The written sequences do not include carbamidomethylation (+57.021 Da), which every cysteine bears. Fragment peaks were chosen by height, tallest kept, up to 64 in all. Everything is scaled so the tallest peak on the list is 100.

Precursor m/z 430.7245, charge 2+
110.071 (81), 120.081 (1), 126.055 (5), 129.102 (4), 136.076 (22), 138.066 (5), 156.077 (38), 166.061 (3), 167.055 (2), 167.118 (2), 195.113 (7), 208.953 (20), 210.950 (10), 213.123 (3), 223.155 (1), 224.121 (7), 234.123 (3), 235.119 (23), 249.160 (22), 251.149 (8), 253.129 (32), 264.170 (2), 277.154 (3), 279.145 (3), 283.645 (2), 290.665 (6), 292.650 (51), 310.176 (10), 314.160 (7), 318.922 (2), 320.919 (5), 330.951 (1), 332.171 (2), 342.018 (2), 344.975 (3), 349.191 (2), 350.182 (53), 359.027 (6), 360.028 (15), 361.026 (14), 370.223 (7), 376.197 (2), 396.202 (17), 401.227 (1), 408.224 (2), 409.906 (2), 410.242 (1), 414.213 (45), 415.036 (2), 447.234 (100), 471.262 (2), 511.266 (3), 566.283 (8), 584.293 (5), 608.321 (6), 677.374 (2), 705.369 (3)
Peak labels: 447.234 y4 | 110.071 imm(H) | 350.182 y3 | 292.650 y5(2+) | 414.213 b3 | 156.077 y1 | 253.129 y2 | 235.119 y2-H2O | 249.160 a2 | 136.076 imm(Y) | 396.202 b3-H2O | 251.149 int. LH | 195.113 int. PP | 224.121 y4(2+) | 608.321 b5 | 138.066 y1-H2O | 584.293 y5 | 277.154 b2 | 705.369 b6 | 511.266 b4 | 332.171 y3-H2O | 167.118 int. PP-CO | 677.374 a6 | 349.191 y6(2+) | 223.155 int. LH-CO
Peptide matches:
* YLHPPPH (99%)
Modifications: none
Elemental formula: C42H57N11O9
Cleavages seen: 6 of 6
Measured neutral mass: 859.434 Da
Order taken from the database: none

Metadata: Source organism: Homo sapiens. Fragment ions were generated by HCD.